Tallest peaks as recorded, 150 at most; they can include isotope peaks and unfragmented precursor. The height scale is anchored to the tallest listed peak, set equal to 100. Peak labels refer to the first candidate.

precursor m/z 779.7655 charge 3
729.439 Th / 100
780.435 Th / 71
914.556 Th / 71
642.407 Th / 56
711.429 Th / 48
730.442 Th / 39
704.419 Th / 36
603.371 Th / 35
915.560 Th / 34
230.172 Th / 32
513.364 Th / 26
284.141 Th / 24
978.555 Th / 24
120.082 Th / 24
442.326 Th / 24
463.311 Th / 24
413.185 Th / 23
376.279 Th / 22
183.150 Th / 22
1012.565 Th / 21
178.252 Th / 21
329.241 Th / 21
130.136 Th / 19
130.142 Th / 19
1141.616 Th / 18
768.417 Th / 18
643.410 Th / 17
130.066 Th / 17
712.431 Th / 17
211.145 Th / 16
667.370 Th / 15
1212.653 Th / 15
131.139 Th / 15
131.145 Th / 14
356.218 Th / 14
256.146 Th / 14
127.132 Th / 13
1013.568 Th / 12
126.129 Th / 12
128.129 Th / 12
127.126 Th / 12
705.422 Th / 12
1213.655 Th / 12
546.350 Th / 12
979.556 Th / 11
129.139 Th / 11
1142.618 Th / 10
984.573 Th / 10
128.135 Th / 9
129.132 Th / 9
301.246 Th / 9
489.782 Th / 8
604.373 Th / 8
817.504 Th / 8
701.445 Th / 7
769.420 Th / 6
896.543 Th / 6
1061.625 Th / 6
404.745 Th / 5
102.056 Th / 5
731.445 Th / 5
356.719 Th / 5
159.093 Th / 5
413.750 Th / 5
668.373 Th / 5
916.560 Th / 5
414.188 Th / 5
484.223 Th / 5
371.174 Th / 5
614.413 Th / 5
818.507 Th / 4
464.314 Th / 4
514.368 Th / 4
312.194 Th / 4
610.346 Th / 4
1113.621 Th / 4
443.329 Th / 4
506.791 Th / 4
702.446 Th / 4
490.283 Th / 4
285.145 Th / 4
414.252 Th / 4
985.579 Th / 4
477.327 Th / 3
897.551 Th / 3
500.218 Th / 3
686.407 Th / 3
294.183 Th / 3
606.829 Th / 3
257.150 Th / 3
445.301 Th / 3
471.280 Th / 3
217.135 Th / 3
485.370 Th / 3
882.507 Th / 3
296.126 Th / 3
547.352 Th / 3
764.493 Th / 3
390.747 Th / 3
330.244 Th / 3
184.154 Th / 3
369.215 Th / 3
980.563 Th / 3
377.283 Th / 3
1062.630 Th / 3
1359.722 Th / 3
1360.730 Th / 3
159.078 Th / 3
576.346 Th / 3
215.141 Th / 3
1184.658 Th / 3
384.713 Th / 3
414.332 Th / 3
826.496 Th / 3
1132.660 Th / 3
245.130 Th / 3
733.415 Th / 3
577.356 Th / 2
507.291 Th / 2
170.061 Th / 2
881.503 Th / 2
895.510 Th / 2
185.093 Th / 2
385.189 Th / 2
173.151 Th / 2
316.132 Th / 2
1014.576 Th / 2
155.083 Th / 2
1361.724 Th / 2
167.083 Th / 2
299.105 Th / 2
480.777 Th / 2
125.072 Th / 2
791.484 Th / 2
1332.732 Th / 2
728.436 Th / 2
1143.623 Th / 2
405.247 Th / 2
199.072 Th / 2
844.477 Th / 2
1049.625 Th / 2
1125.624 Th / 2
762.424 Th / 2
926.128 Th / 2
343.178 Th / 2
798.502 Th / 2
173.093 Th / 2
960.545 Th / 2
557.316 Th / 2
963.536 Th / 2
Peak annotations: 376.279 -> y1 +K[TMT6plex]; 463.311 -> y2 +S; 610.346 -> y3 +M[Oxidation]; 667.370 -> y4 +G; 768.417 -> y5 +T; 384.713 -> y5²⁺; 881.503 -> y6 +L; 978.555 -> y7 +P; 489.782 -> y7²⁺; 1125.624 -> y8 +F; 329.241 -> b1 +[TMT6plex]-V; 442.326 -> b2 +L; 513.364 -> b3 +A; 642.407 -> b4 +E; 729.439 -> b5 +S; 826.496 -> b6 +P; 1012.565 -> b7 +W; 1141.616 -> b8 +E; 1212.653 -> b9 +A; 1359.722 -> b10 +F; 445.301 -> y2-H2O; 546.350 -> y3-CH4SO; 603.371 -> y4-CH4SO; 704.419 -> y5-CH4SO; 817.504 -> y6-CH4SO; 914.556 -> y7-CH4SO; 960.545 -> y7-H2O; 480.777 -> y7-H2O²⁺; 1061.625 -> y8-CH4SO; 1132.660 -> y9-CH4SO; 711.429 -> b5-H2O; 301.246 -> a1; 414.332 -> a2; 485.370 -> a3; 614.413 -> a4; 701.445 -> a5; 798.502 -> a6; 984.573 -> a7; 1113.621 -> a8; 1184.658 -> a9; 159.078 -> TG internal; 167.083 -> SP-H2O internal; 183.150 -> PL-CO internal; 185.093 -> SP internal; 211.145 -> PL internal; 215.141 -> LT internal; 217.135 -> FP-CO internal; 245.130 -> FP internal; 256.146 -> PW-CO internal; 284.141 -> PW internal; 294.183 -> PLT-H2O internal; 312.194 -> PLT internal; 316.132 -> WE internal; 369.215 -> PLTG internal; 371.174 -> SPW internal; 413.185 -> PWE internal; 484.223 -> PWEA internal; 500.218 -> ESPW internal; 102.056 -> immonium E; 120.082 -> immonium F; 159.093 -> immonium W; 230.172 -> whole tag; 126.129 -> reporter ion; 127.126 -> reporter ion; 127.132 -> reporter ion; 128.129 -> reporter ion; 128.135 -> reporter ion; 129.132 -> reporter ion; 129.139 -> reporter ion; 130.136 -> reporter ion; 130.142 -> reporter ion; 131.139 -> reporter ion; 131.145 -> reporter ion; 184.154 -> PL-CO internal+i; 257.150 -> PW-CO internal+i; 285.145 -> PW internal+i; 330.244 -> b1+i; 377.283 -> y1+i; 414.188 -> PWE internal+i; 443.329 -> b2+i; 464.314 -> y2+i; 490.283 -> y7²⁺+i; 514.368 -> b3+i; 547.352 -> y3-CH4SO+i; 604.373 -> y4-CH4SO+i; 643.410 -> b4+i; 668.373 -> y4+i; 702.446 -> a5+i; 705.422 -> y5-CH4SO+i; 712.431 -> b5-H2O+i; 730.442 -> b5+i; 731.445 -> b5+2i; 769.420 -> y5+i; 818.507 -> y6-CH4SO+i; 915.560 -> y7-CH4SO+i; 916.560 -> y7-CH4SO+2i; 979.556 -> y7+i; 980.563 -> y7+2i; 985.579 -> a7+i; 1013.568 -> b7+i; 1014.576 -> b7+2i; 1062.630 -> y8-CH4SO+i; 1142.618 -> b8+i; 1143.623 -> b8+2i; 1213.655 -> b9+i; 1360.730 -> b10+i; 1361.724 -> b10+2i
ID: [TMT6plex]-VLAESPWEAFPLTGM[Oxidation]SK[TMT6plex] (confidence 99%)
Elemental formula: C102[13C]8H171N21[15N]2O30S | Monoisotopic mass: 2336.2492 Da | Bond coverage: 16 of 16 | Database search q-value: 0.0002 | Taxon: Desulfitobacterium hafniense | Observed mass: 2336.275 Da

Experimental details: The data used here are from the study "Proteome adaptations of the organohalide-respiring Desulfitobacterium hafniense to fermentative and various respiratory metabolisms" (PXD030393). The material is from Desulfitobacterium hafniense DCB-2. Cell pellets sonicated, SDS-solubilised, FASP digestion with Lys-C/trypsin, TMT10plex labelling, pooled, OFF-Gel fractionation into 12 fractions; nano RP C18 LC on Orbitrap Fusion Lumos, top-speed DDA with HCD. The sample: strain: DCB-2; material: cells; extract: OFF-Gel peptide fraction; fraction: 02. The digesting enzyme was trypsin. Fragmentation was carried out by HCD, with Orbitrap Fusion Lumos as the instrument.